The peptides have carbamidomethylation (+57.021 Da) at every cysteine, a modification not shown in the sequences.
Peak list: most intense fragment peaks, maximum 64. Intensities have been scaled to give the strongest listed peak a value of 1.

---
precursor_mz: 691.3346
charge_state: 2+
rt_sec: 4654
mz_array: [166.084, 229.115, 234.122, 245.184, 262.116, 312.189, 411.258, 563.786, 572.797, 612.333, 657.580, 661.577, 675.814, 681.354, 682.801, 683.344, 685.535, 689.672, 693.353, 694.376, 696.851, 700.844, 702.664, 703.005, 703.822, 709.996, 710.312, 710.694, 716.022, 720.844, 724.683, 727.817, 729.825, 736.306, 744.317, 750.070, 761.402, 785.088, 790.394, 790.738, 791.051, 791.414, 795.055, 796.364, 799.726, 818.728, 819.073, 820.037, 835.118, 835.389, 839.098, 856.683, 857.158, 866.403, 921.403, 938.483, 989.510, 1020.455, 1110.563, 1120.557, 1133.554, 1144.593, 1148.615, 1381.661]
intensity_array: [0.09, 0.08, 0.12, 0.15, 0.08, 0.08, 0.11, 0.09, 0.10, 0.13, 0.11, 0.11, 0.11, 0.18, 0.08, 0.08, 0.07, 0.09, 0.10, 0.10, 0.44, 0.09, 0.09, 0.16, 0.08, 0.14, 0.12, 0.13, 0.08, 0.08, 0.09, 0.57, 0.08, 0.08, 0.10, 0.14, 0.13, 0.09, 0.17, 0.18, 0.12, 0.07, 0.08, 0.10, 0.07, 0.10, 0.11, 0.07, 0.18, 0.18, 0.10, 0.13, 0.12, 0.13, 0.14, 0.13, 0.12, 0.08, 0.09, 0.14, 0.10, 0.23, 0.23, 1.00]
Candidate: NFMDIVEMINR (90%)
Chemical formula: C59H96N16O18S2; Calculated monoisotopic mass: 1380.6530 Da; Precursor error: +1.2 ppm; Source protein: Translation initiation factor 2 subunit beta (eif2b, A0A1N5V1T7); Position in protein: 45-55; Organism: Cuniculiplasma divulgatum; Neutral mass: 1380.655 Da
Peak assignments: {"a(2)": 234.122, "b(2)": 262.116, "y(6)": 761.402, "y(8)": 989.510, "y(9)": 1120.557, "precursor": 1381.661}

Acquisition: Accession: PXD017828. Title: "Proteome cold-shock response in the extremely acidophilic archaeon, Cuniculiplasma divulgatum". The sample comes from Cuniculiplasma divulgatum. Recorded for this sample: strain: S5 (JCM 30642T); material: cells; medium: modified DSMZ medium 88. Protein cleavage by trypsin.